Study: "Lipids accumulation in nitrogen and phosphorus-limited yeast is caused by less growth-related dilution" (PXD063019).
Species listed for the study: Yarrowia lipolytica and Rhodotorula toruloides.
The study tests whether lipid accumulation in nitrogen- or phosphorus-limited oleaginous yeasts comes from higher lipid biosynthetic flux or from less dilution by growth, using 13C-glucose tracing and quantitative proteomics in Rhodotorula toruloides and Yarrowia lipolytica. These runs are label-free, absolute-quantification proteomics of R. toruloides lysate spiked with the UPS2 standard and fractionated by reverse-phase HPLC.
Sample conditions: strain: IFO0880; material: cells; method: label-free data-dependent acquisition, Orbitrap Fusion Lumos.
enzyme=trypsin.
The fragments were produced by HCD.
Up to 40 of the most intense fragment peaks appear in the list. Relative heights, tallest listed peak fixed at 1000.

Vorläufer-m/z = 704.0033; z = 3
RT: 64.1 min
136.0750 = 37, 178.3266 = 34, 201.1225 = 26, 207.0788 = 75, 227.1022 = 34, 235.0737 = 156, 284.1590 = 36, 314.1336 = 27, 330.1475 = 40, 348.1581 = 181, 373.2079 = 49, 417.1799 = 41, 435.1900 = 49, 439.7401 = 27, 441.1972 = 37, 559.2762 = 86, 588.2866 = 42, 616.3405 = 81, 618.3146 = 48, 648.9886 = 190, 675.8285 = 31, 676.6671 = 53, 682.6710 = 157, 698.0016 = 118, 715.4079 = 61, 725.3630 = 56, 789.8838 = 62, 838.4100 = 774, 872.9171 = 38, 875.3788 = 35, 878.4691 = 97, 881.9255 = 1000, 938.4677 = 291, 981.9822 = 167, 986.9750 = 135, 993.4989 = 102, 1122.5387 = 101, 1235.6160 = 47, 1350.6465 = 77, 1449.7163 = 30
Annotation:
mz,ion
136.0750,imm. Y
201.1225,int. SI
207.0788,a2
227.1022,int. PE
235.0737,b2
284.1590,b3-CH4SO
314.1336,int. SPE
330.1475,b3-H2O
348.1581,b3
373.2079,y3
417.1799,b4-H2O
435.1900,b4
439.7401,y7^2
441.1972,int. PEVD
588.2866,y15^3
616.3405,y5
618.3146,y10^2
675.8285,y11^2
682.6710,precursor-CH4SO^3
698.0016,precursor-H2O^3
715.4079,y6
725.3630,y12^2
789.8838,y13^2
838.4100,y14^2
872.9171,y15-H2O^2
875.3788,b8
878.4691,y7
881.9255,y15^2
938.4677,y16^2
981.9822,y17^2
993.4989,y8
1122.5387,y9
1235.6160,y10
1350.6465,y11
1449.7163,y12
Proposed peptide: M[+15.9949]SISPEVDLEDYVSRPEK
Reliability: 99%
Other possibilities: -
Modified residues: oxidation on M1
Formula: C90H144N22O34S
Monoisotopic mass: 2108.9936 Da
Cleavages seen: 14 of 17
Observed mass: 2108.988 Da
Residues the ladder does not order: S14-R15, P16-K18